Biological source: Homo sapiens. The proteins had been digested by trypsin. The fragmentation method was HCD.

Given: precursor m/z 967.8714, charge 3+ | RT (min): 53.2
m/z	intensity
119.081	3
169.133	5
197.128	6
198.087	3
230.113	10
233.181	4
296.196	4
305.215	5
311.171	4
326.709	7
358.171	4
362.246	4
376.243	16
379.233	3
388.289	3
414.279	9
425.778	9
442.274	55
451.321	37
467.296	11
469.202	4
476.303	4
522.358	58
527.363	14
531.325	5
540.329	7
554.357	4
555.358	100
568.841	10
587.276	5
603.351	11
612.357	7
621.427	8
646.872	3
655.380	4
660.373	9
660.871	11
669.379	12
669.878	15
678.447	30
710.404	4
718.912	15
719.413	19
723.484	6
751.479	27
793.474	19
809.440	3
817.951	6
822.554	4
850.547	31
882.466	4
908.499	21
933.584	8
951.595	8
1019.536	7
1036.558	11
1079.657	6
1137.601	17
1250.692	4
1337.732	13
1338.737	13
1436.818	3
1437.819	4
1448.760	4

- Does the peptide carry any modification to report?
  Yes, the peptide is modified: a TMTpro tag on the N-terminus and a TMTpro tag on K22.

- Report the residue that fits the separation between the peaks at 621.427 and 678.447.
  Observed difference: 57.020. Matching residue: glycine (G). Residue mass: 57.021.

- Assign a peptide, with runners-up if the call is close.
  {"(+304.21)-HIPVVTQGSNVQSLTQDDGVAK(+304.21)": "very high"}

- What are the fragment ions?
  451.321 → y1
522.358 → y2
621.427 → y3
678.447 → y4
793.474 → y5
908.499 → y6
1036.558 → y7
1137.601 → y8
1250.692 → y9
442.274 → b1
555.358 → b2
326.709 → b3^2
751.479 → b4
376.243 → b4^2
850.547 → b5
425.778 → b5^2
951.595 → b6
476.303 → b6^2
1079.657 → b7
540.329 → b7^2
568.841 → b8^2
612.357 → b9^2
669.379 → b10^2
1436.818 → b11
718.912 → b11^2
1019.536 → y7-17
1448.760 → y11-17
933.584 → b6-18
467.296 → b6-18^2
531.325 → b7-18^2
603.351 → b9-18^2
660.373 → b10-18^2
660.871 → b10-17^2
710.404 → b11-17^2
817.951 → b13-17^2
414.279 → a1
527.363 → a2
723.484 → a4
822.554 → a5
169.133 → int. PV-28
197.128 → int. PV
230.113 → int. TQ
296.196 → int. PVV
358.171 → int. GSNV
305.215 → cleaved tag
669.878 → b10^2 isotope
719.413 → b11^2 isotope
1437.819 → b11 isotope

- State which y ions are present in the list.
  y1, y2, y3, y4, y5, y6, y7, y8 and y9.

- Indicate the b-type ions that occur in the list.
  b1, b2, b3, b4, b5, b6, b7, b8, b9, b10 and b11.

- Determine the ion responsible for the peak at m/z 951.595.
  The signal at m/z 951.595 is annotated b6: the first 6 residues (HIPVVT), charge 1+.